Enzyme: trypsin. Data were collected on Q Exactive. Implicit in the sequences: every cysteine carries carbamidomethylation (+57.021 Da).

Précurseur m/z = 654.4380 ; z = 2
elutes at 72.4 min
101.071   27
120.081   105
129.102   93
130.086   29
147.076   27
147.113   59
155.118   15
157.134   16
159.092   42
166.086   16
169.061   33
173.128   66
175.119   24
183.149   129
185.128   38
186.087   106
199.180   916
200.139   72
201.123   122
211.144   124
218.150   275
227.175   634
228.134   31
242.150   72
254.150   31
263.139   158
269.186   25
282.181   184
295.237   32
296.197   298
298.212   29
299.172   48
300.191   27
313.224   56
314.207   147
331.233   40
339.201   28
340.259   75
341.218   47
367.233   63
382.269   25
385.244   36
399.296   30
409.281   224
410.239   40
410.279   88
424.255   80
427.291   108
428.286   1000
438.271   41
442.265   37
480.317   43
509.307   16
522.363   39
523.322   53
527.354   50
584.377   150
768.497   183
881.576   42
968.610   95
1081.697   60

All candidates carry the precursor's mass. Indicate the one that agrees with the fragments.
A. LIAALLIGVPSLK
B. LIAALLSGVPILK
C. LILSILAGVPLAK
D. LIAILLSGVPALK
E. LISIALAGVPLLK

C.

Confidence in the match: very high
Marked peaks: {"y4": 428.286, "a2": 199.180, "b2": 227.175, "y2": 218.150, "b4-H2O": 409.281, "internal PLA": 282.181, "y8": 768.497, "y6": 584.377, "y3-NH3": 314.207, "internal PL-CO": 183.149, "internal PL": 211.144, "y2-NH3": 201.123, "b4": 427.291, "y10": 968.610, "y1-H2O": 129.102, "y4-H2O": 410.279, "b3": 340.259, "internal LAG": 242.150, "y2-H2O": 200.139, "internal GVPL": 367.233, "y11": 1081.697, "y1": 147.113, "y3-H2O": 313.224, "y5": 527.354, "internal LAGV": 341.218, "y9": 881.576, "y3": 331.233, "b5-H2O": 522.363, "internal LA": 185.128, "internal SILA": 385.244, "internal AGV": 228.134, "internal GVP": 254.150, "a4": 399.296, "y1-NH3": 130.086, "internal ILA": 298.212, "internal LA-CO": 157.134}